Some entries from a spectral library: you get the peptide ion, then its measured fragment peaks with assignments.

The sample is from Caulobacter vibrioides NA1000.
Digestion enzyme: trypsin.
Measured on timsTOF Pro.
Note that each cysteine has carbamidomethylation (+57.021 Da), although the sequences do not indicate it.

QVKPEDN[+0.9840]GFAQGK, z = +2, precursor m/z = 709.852
1418.69,999[precursor] 1401.68,937 1063.48,454[y10] 1191.56,284[y11] 700.84,201[precursor-H2O++] 596.29,111[y11++] 607.32,65[y6] 338.21,63
608.31,48 315.16,46[y3-NH3] 701.38,44 671.18,35 482.23,32 506.18,31 405.16,30 681.33,29
680.33,29[b6-NH3] 971.44,28 711.82,28 333.19,28 454.09,28 861.35,26 422.72,26 701.30,26
966.42,26[y9] 796.37,26 688.79,25 223.11,24 759.25,23 692.33,23 561.24,22 699.36,22
1064.42,22 550.30,22[y5] 650.82,22 656.30,22 230.17,21 589.70,21 629.23,21 537.31,21
749.30,21 702.78,21 732.33,21 369.11,20 451.18,20 514.17,20 812.38,20[b7] 830.33,20
758.29,20 1199.54,20 343.14,18 557.31,18 587.78,18[y11-NH3++] 673.39,18 724.36,18 389.01,18
395.10,18 593.33,18 210.12,17[b2-H2O] 837.37,17[y8] 399.11,17 446.16,17 568.25,17 611.33,17
618.26,17 346.08,17 506.54,17 990.50,17 372.16,16 582.26,16 646.31,16 957.37,16
314.18,16[y3-H2O] 326.08,16 356.22,16 450.99,16 622.30,16 657.79,16 1198.56,16[b11-NH3] 497.18,16
481.19,15 570.31,15 271.14,15 565.31,15[b5-NH3] 587.39,15 796.34,15 849.33,15 999.44,15[b9-NH3]
409.20,15 763.32,15 643.22,14 364.23,14 491.18,14 626.25,14 697.34,14 701.43,14
722.33,14 1045.46,14[y10-H2O] 388.13,13 683.24,13
Posterior probability: 95%

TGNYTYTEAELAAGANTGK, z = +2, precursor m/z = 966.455
1931.90,999[precursor] 1002.52,246[y11] 547.29,220[y6] 1913.89,188 1131.56,163[y12] 273.12,145[b3] 802.44,130[y9] 538.24,129
700.29,126[b6] 618.32,112[y7] 689.36,107[y8] 519.23,101[b5-H2O] 1232.60,93[y13] 1130.46,75[b10] 1605.86,73 931.38,62
490.27,54[y5] 356.16,53 339.13,49 682.29,49[b6-H2O] 439.63,48 957.86,46 600.31,45[y7-H2O] 613.75,45
704.29,45 410.19,41 618.30,40 765.85,40 1233.63,40 420.23,39 876.43,39 948.97,39
522.23,38 455.18,37 379.16,36[int(NYT)] 784.33,36 949.46,35 511.22,34 608.24,34 683.27,34[b6-NH3]
408.19,33 766.30,32 833.40,32 887.29,32 940.42,32 385.21,32[int(AELA)] 665.25,32 759.35,31
811.32,29 949.41,29 1497.72,29 389.19,28 812.40,28 474.19,27 554.24,27 492.21,27
500.24,27 564.21,27 1244.54,27 912.36,26[b8-H2O] 473.22,25 613.32,24 474.20,23 586.31,23
894.60,23 896.34,23 1001.43,23[b9] 537.24,22[b5] 495.20,22 738.31,22 436.18,21[b4] 437.19,21
541.28,21 878.34,21 769.33,21 932.49,21 803.33,20 867.35,19 968.50,19 801.35,19[b7]
959.45,19 1395.67,19[y14] 996.53,18 1115.55,18 391.16,18 682.51,17 951.40,17 1113.46,17[b10-NH3]
1243.57,17[b11] 465.20,16 1396.65,16 509.33,15 858.37,15 1132.46,15 834.45,12 932.44,12
886.38,10
Posterior probability: 99%

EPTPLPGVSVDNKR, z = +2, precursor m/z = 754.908
1508.81,999[precursor] 1490.80,975 971.53,860[y9] 1181.66,395[y11] 492.28,186 718.39,137[y6] 641.86,133[y12++] 520.28,111[b5-H2O]
1379.77,98[y13] 1263.70,93 417.26,90[y3] 407.19,80[b4-H2O] 826.94,80 363.17,57 327.21,55 874.47,53[y8]
538.29,51[b5] 913.48,48 632.36,44 817.41,42 1084.62,41[y10] 573.26,38 440.28,37 510.29,37
328.15,34[b3] 539.27,32 285.20,32 617.33,30[b6-H2O] 284.19,30 867.46,29 633.84,29 1182.64,28
542.81,28[y10++] 638.32,27 1508.56,26 379.19,25 228.13,25 299.21,25 1282.70,24[y12] 537.27,23
682.34,23 631.35,23[y5] 532.27,22 737.89,22 532.29,21[y4] 1092.55,20[b11] 538.31,19 749.41,19
559.27,19 971.49,19 904.49,19 922.46,19 817.45,18[y7] 674.38,18 875.50,18 398.24,17
500.16,17 226.16,16 310.14,16[b3-H2O] 266.11,16 653.38,15 902.43,15 591.58,15 738.84,15
360.20,15 533.28,15 225.13,15 694.27,14 815.43,14 740.36,14 436.25,14 566.71,14
629.34,14 986.49,13 194.99,13 681.39,13[y13-H2O++] 409.24,13[int(PTPL)] 547.58,13 299.15,13 1089.53,13
579.72,13 1008.90,13 428.18,12 679.30,12 361.18,12 598.35,12 292.16,12 587.29,12
603.32,12 646.36,12 746.14,12 765.76,12 798.92,12 1283.72,12 526.63,11 856.47,11[y8-H2O]
409.17,11 524.78,11 594.36,11 597.76,11
Posterior probability: 99%

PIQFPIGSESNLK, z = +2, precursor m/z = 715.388
944.51,999[y9] 1429.77,938[precursor] 339.20,503[b3] 1091.58,324[y10] 486.27,269[b4] 1219.64,199[y11] 734.37,181[y7] 458.28,117[a4]
1201.62,97[y11-H2O] 847.46,80[y8] 601.31,61[y11-H2O++] 1411.75,56 1201.61,54 461.27,48[y4] 677.35,47[y6] 926.49,42[y9-H2O]
696.41,38[b6] 417.21,38 583.32,34[b5] 248.14,31[int(QF-CO)] 590.31,31[y5] 798.40,29 685.31,27 276.13,27[int(QF)]
1332.73,26 356.16,26 211.14,26[b2] 706.38,26[precursor-H2O++] 1332.72,24[y12] 469.24,24[b4-NH3] 374.24,21[y3] 1056.52,20
389.22,18[int(IQF)] 321.19,17[b3-H2O] 570.26,17 780.38,17 753.43,16[b7] 1342.70,16 441.25,16 969.50,16[b9]
311.21,14[a3] 717.34,14[y7-NH3] 358.22,13[int(FPI)] 242.15,13[int(IQ)] 699.34,12 372.19,12 1283.66,12[b12] 555.33,12[a5]
668.42,11[a6] 666.86,11[y12++] 657.32,11 484.24,10[int(PIGSE)] 770.41,10 311.20,10 468.26,10[b4-H2O] 399.20,10
231.11,10
Posterior probability: 99%